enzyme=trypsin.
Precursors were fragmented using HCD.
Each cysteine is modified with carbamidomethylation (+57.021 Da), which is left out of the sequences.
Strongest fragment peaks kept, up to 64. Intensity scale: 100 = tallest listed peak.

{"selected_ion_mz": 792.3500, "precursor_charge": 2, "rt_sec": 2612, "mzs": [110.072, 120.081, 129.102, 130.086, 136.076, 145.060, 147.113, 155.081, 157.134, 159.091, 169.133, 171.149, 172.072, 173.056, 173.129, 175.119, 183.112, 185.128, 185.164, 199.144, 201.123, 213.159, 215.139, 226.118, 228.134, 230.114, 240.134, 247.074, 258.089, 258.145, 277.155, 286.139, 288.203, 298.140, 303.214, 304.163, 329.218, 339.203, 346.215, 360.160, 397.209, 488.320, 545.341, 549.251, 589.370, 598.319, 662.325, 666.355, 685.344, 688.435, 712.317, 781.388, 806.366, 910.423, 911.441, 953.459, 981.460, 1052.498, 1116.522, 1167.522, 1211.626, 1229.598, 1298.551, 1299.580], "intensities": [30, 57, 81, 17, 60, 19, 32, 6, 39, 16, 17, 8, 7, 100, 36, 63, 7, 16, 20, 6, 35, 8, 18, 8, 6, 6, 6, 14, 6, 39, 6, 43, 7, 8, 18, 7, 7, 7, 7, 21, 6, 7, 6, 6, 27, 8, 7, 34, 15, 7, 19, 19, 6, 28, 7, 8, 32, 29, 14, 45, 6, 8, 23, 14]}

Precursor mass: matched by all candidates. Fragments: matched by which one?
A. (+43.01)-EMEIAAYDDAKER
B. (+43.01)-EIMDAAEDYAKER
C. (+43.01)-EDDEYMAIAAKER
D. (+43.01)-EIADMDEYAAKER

(+43.01)-EIMDAAEDYAKER, labeled B. Count the b and y ions that match: 3 for A, 11 for B, 3 for C and 6 for D.

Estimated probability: 0.90
Interpreted peaks: [(175.119, "y1"), (304.163, "y2"), (666.355, "y5"), (781.388, "y6"), (910.423, "y7"), (981.460, "y8"), (1052.498, "y9"), (1167.522, "y10"), (1298.551, "y11"), (173.056, "b1"), (286.139, "b2"), (145.060, "a1"), (258.145, "a2"), (247.074, "internal MD"), (360.160, "internal IMD"), (136.076, "immonium Y")]